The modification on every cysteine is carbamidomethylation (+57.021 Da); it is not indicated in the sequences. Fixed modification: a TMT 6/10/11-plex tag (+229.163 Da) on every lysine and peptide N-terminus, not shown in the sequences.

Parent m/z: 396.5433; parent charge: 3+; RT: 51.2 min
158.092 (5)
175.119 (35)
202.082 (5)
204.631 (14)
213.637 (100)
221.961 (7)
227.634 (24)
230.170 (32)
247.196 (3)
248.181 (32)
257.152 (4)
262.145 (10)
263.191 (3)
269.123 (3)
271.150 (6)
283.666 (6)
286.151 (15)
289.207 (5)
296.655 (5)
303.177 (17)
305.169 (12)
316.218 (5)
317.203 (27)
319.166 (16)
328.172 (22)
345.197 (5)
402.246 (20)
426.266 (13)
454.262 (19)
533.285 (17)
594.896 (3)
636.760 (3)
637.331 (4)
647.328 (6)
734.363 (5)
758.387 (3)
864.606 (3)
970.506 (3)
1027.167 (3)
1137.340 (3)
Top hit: SHSNMVQR
How sure: 0.99
Chemical formula: C45[13C]4H83N16[15N]O15S
Mass error: +0.1 ppm
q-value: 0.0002
Protein match: Inositol 1,4,5-trisphosphate-gated calcium channel ITPR2 (ITPR2, Q14571)
Organism: Homo sapiens
Precursor neutral mass: 1186.608 Da
Order not fixed by the main ion series: none
Annotation:
158.092 (5) (y1-NH3)
175.119 (35) (y1)
202.082 (5) (internal SN)
204.631 (14) (?)
213.637 (100) (?)
221.961 (7) (?)
227.634 (24) (b2++)
230.170 (32) (intact tag)
247.196 (3) (?)
248.181 (32) (?)
257.152 (4) (?)
262.145 (10) (b3-H2O++)
263.191 (3) (?)
269.123 (3) (?)
271.150 (6) (b3++)
283.666 (6) (?)
286.151 (15) (y2-NH3)
289.207 (5) (a1)
296.655 (5) (?)
303.177 (17) (y2)
305.169 (12) (?)
316.218 (5) (?)
317.203 (27) (b1)
319.166 (16) (b4-H2O++)
328.172 (22) (b4++)
345.197 (5) (?)
402.246 (20) (y3)
426.266 (13) (a2)
454.262 (19) (b2)
533.285 (17) (y4)
594.896 (3) (?)
636.760 (3) (?)
637.331 (4) (b4-H2O)
647.328 (6) (y5)
734.363 (5) (y6)
758.387 (3) (?)
864.606 (3) (?)
970.506 (3) (?)
1027.167 (3) (?)
1137.340 (3) (?)

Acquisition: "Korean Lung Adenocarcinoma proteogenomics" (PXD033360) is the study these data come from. In terms of species, the sample is from Homo sapiens. Sample details: material: lung tissue; clinical group: never-smoker lung adenocarcinoma without EGFR or ALK alteration; extract: tryptic peptides, high-pH reversed-phase fraction, global proteome; fraction: 3. Proteolysis: trypsin. MS/MS on Q Exactive, fragmentation by HCD.